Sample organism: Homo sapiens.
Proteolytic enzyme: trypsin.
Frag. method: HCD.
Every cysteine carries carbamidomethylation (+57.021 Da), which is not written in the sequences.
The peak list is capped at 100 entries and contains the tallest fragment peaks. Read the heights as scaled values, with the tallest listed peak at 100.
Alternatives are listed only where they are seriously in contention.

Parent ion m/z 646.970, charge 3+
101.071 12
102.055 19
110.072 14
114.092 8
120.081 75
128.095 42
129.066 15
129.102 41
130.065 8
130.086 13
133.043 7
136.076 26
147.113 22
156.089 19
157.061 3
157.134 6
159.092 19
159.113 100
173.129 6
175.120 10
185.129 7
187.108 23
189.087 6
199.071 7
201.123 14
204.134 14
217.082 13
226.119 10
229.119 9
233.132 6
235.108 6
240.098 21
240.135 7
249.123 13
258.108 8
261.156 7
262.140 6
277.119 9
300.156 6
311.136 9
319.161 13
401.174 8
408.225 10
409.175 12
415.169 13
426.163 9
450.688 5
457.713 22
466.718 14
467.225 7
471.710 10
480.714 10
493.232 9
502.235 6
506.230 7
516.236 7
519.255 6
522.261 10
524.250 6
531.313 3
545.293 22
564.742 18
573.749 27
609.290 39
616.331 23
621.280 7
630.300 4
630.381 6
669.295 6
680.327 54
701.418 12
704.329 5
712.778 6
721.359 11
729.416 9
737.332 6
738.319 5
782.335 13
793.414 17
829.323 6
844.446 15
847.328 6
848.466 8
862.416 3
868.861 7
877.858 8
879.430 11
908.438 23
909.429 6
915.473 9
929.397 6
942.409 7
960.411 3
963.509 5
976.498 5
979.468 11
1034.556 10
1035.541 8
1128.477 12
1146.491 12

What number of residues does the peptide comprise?
16 amino acid residues.

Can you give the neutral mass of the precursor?
Neutral mass = 3 × (m/z − 1.00728) = 1937.888 Da.

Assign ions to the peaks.
102.055: a1, 110.072: immonium H, 129.102: y1-H2O, 130.086: y1-NH3, 133.043: immonium C(cam), 136.076: immonium Y, 147.113: y1, 240.135: b2-H2O, 262.140: y2, 300.156: LAD internal, 409.175: y3, 415.169: b6-H2O++, 471.710: b7-H2O++, 480.714: b7++, 506.230: b4-H2O, 516.236: b8++, 522.261: y4, 524.250: b4, 545.293: y5-CH4SO, 564.742: b9-H2O++, 573.749: b9++, 609.290: y5, 616.331: y6-CH4SO, 621.280: b10-H2O++, 630.300: b10++, 669.295: b5-H2O, 680.327: y6, 729.416: y7-CH4SO, 793.414: y7, 829.323: b6-H2O, 844.446: y8-CH4SO, 847.328: b6, 908.438: y8, 915.473: y9-CH4SO, 942.409: b7-H2O, 960.411: b7, 979.468: y9, 1128.477: b9-H2O, 1146.491: b9

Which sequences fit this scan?
EKEHYCLADLASLM(ox)DK (prob. 99%)

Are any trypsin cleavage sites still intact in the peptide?
The sequence shows 1: after K2.

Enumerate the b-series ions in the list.
b4, b6, b7, b8, b9 and b10.

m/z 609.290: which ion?
It is y5 at m/z 609.290: the last 5 residues (SLMDK), charge 1+.

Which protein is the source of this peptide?
Small ribosomal subunit protein mS27 (MRPS27, Q92552), residues 44 to 59.